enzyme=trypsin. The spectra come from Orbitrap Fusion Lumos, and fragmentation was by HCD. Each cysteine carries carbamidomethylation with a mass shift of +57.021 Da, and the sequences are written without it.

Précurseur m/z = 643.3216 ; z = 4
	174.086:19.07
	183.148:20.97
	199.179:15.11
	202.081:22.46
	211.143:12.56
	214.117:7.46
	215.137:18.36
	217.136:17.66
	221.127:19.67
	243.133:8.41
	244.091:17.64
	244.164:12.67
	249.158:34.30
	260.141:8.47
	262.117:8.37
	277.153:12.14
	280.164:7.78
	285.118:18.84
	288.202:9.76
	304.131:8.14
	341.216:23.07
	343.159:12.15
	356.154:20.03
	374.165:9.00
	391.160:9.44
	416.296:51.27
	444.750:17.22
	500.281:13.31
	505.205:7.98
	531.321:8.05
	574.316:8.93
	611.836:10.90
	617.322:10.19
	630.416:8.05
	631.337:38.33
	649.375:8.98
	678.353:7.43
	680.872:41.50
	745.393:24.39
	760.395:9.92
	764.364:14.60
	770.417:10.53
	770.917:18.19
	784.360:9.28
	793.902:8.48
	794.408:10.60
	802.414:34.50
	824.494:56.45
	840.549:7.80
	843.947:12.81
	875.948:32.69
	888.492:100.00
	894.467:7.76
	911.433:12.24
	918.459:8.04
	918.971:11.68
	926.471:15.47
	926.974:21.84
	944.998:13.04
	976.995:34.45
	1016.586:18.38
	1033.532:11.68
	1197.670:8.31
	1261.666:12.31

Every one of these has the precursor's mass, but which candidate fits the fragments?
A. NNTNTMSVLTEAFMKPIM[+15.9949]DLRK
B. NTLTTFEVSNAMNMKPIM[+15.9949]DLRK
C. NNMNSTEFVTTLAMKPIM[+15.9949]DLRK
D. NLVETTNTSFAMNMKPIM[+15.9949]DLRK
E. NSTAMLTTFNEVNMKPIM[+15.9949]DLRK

E. Number of matched b and y ions: 7 for A, 9 for B, 7 for C, 9 for D and 19 for E.

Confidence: 99%
Ion assignments: 174.086 -> a2; 183.148 -> internal PI-CO; 202.081 -> b2; 211.143 -> internal PI; 214.117 -> internal VN; 215.137 -> internal LT; 244.091 -> internal NE; 260.141 -> internal MK; 262.117 -> internal FN; 285.118 -> b3-H2O; 304.131 -> internal TAM; 343.159 -> internal NEV; 356.154 -> b4-H2O; 374.165 -> b4; 391.160 -> internal FNE; 416.296 -> y3; 444.750 -> y7++; 500.281 -> y8-NH3++; 505.205 -> b5; 531.321 -> y4; 574.316 -> y9++; 631.337 -> y10++; 678.353 -> y5; 680.872 -> y11++; 745.393 -> y12++; 770.417 -> y13-CH4SO++; 770.917 -> y13-CH4SO++ 13C; 793.902 -> y13-NH3++; 794.408 -> y13-NH3++ 13C; 802.414 -> y13++; 824.494 -> y7-CH4SO; 843.947 -> y14-CH4SO++; 875.948 -> y14++; 888.492 -> y7; 894.467 -> y15-CH4SO++; 926.471 -> y15++; 926.974 -> y15++ 13C; 944.998 -> y16-CH4SO++; 976.995 -> y16++; 1016.586 -> y8; 1033.532 -> y17++; 1197.670 -> y10-CH4SO; 1261.666 -> y10